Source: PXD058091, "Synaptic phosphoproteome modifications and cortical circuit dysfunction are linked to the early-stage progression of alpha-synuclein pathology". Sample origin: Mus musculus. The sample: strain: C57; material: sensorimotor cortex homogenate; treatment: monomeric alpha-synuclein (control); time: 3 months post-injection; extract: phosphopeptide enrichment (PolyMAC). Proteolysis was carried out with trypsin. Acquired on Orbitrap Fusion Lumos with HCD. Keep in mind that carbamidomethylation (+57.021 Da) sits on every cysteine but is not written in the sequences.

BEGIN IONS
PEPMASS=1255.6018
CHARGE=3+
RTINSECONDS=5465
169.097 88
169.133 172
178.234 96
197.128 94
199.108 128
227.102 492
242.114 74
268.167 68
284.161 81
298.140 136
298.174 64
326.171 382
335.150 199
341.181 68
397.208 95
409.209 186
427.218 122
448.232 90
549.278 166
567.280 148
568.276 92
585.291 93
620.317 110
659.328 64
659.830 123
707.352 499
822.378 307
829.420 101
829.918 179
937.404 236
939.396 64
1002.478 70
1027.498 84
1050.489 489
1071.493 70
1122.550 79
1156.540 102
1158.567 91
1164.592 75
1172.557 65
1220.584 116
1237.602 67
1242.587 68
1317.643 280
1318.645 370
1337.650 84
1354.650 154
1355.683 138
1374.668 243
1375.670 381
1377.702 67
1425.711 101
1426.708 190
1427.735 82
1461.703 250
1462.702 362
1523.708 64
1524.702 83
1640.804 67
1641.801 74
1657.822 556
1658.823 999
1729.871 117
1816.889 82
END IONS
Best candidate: LAS(+79.97)PSGSTSSGLEVVAPEVTSAPVSGPGILDDSATICR
Match confidence: about even
Lower-ranked matches: LASPS(+79.97)GSTSSGLEVVAPEVTSAPVSGPGILDDSATICR, less likely; LASPSGS(+79.97)TSSGLEVVAPEVTSAPVSGPGILDDSATICR, less likely; LASPSGSTS(+79.97)SGLEVVAPEVTSAPVSGPGILDDSATICR, less likely
These differ only in where the modification sits.
Observed mass: 3763.784 Da
Peak assignments for the first candidate: {"169.097": "AP internal", "169.133": "PV-CO internal", "197.128": "PV internal", "199.108": "PE-CO internal", "227.102": "PE internal", "242.114": "PSG internal", "268.167": "VAP internal", "284.161": "PVS internal", "298.140": "APE internal", "326.171": "PEV internal", "335.150": "y2", "341.181": "PVSG internal", "397.208": "VAPE internal", "427.218": "PEVT internal", "448.232": "y3", "549.278": "y4", "585.291": "PEVTSA internal", "620.317": "y5", "659.328": "y12^2+", "707.352": "y6", "822.378": "y7", "829.420": "y16^2+", "829.918": "y16^2+ isotope", "937.404": "y8", "1027.498": "b12-H3PO4", "1050.489": "y9", "1156.540": "b13-H3PO4", "1220.584": "y11", "1317.643": "y12", "1318.645": "y12 isotope", "1374.668": "y13", "1375.670": "y13 isotope", "1425.711": "b16-H3PO4", "1461.703": "y14", "1462.702": "y14 isotope", "1523.708": "b16", "1524.702": "b16 isotope", "1640.804": "y16-NH3", "1641.801": "y16-NH3 isotope", "1657.822": "y16", "1658.823": "y34^2+"}